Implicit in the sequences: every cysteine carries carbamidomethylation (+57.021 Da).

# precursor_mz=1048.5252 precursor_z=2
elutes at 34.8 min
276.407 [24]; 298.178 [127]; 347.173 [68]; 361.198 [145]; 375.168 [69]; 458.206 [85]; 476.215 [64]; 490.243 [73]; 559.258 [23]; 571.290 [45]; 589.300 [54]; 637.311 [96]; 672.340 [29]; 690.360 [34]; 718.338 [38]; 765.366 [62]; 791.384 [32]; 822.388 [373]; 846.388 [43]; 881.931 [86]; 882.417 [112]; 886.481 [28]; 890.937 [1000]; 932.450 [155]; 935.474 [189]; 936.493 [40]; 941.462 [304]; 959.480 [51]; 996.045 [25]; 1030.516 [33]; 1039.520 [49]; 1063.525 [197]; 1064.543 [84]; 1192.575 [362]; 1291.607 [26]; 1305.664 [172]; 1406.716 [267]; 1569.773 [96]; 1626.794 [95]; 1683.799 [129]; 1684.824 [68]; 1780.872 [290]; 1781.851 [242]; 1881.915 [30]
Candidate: ITTPGGYTIEQLGQFEWR, probability 0.99
Chemical formula: C96H142N24O29; Calculated monoisotopic mass: 2095.0375 Da; Precursor error: -0.8 ppm; Matched intensity: 83%; Bond coverage: 15 of 17; Observed mass: 2095.036 Da; Stretches of unproven order: I1-T2, W17-R18
Ions assigned:
| m/z | ion |
|---|---|
| 361.198 | y_2 |
| 490.243 | y_3 |
| 637.311 | y_4 |
| 765.366 | y_5 |
| 822.388 | y_6 |
| 935.474 | y_7 |
| 1063.525 | y_8 |
| 1192.575 | y_9 |
| 1305.664 | y_10 |
| 1406.716 | y_11 |
| 1569.773 | y_12 |
| 1626.794 | y_13 |
| 1683.799 | y_14 |
| 1780.872 | y_15 |
| 890.937 | y_15 2+ |
| 1881.915 | y_16 |
| 941.462 | y_16 2+ |
| 791.384 | b_8 |
| 881.931 | y_15-H2O 2+ |
| 882.417 | y_15-NH3 2+ |
| 932.450 | y_16-H2O 2+ |
| 298.178 | b_3-H2O |
| 672.340 | b_7-H2O |
| 886.481 | b_9-H2O |
| 1039.520 | precursor-H2O 2+ |
| 375.168 | int. PGGY |
| 476.215 | int. PGGYT |
| 589.300 | int. PGGYTI |

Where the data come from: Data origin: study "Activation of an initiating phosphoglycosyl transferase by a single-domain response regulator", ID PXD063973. The material is from Myxococcus xanthus DK 1622. Sample conditions: strain: DK1622 background; material: cells. Proteins were cut into peptides with trypsin. Which instrument and fragmentation? Orbitrap Exploris 480 and HCD.